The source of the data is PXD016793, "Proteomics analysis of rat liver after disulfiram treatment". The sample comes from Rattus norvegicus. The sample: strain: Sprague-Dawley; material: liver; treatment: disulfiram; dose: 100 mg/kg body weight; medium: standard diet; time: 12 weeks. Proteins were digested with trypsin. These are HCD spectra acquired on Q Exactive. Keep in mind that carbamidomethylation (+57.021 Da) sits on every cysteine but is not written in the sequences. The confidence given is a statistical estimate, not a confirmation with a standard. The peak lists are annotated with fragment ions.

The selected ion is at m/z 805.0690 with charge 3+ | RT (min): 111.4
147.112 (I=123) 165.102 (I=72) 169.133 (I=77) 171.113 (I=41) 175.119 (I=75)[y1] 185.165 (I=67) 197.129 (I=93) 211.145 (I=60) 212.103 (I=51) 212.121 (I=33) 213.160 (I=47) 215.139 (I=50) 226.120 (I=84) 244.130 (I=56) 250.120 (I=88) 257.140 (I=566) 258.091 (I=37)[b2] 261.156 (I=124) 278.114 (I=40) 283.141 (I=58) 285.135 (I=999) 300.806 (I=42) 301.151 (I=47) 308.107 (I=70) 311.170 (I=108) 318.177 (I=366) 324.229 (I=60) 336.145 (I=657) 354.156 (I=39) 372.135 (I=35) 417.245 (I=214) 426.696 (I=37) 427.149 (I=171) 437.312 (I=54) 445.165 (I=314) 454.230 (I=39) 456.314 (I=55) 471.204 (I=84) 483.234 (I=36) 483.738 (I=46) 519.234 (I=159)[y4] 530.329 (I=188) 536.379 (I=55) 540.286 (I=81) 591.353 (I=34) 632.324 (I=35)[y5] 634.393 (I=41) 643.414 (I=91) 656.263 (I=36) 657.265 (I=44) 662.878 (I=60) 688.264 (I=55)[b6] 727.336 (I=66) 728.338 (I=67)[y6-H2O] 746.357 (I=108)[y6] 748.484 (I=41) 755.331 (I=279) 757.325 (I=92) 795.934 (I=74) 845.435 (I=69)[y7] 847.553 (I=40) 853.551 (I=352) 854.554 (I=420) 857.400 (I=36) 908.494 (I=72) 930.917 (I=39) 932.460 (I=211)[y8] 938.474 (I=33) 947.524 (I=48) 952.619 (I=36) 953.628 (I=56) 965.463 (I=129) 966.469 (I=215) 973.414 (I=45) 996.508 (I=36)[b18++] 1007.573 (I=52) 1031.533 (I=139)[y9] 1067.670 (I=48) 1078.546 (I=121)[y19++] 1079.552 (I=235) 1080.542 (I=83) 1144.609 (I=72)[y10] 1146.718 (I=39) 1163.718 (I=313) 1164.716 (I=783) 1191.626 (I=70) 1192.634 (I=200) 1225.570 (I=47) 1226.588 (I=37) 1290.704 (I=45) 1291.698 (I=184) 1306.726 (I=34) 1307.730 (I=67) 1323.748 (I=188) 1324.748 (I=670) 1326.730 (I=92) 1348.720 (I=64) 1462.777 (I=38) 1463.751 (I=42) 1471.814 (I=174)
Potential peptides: {"CPDSDLKPQEVLVSVNIPCSR": 0.90}
Chemical formula: C101H169N29O35S2
Monoisotopic mass: 2412.1777 Da
Backbone bonds with an ion: 11 of 20
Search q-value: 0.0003
Source protein: Aldehyde oxidase 1 (Aox1, Q9Z0U5)
Protein positions: 399-419
Taxon: Rattus norvegicus
Stretches of unproven order: C1-P2, D3-L6, K7-V11, C19-S20